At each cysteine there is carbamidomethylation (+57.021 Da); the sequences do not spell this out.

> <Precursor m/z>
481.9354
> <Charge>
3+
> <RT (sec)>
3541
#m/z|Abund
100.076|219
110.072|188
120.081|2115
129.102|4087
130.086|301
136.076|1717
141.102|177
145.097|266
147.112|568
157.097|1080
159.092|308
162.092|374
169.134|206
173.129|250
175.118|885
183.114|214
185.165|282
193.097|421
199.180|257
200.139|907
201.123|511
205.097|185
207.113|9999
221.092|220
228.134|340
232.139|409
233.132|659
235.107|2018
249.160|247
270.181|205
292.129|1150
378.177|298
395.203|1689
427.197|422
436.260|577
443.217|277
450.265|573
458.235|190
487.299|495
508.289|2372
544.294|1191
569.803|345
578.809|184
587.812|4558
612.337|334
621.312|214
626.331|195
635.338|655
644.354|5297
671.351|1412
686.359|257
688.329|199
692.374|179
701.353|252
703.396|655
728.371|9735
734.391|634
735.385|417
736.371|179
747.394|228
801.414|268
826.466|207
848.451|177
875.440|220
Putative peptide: GVLSTDRIDQLAR (prob. 99%)
Formula: C60H106N20O21; Calculated mass: 1442.7841 Da; Precursor mass error: +0.2 ppm; Bond coverage: 6 of 12; Observed mass: 1442.784 Da
Peak annotations: 644.354 y11++; 587.812 y10++; 129.102 a2; 544.294 y9++; 157.097 b2; 175.118 y1; 635.338 b12++; 436.260 y7++; 487.299 y4; 270.181 b3; 626.331 b12-H2O++; 578.809 y10-H2O++
Looks chimeric with: SFGYIYGR [z=2] - 232.139 y2; 235.107 b2; 292.129 b3; 395.203 y3; 508.289 y4; 671.351 y5; 728.371 y6; 875.440 y7

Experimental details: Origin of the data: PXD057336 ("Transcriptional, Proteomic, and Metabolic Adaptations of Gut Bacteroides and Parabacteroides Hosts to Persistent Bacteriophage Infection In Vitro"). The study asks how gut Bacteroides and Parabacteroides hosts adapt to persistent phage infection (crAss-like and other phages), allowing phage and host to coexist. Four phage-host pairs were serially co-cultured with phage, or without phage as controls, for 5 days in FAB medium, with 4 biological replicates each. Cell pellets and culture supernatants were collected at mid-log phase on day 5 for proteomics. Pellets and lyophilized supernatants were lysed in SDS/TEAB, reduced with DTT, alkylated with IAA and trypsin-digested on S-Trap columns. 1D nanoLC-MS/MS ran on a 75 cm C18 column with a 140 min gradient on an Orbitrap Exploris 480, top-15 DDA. Cleaved with trypsin. Note that the data were acquired on Orbitrap Exploris 480 with HCD fragmentation.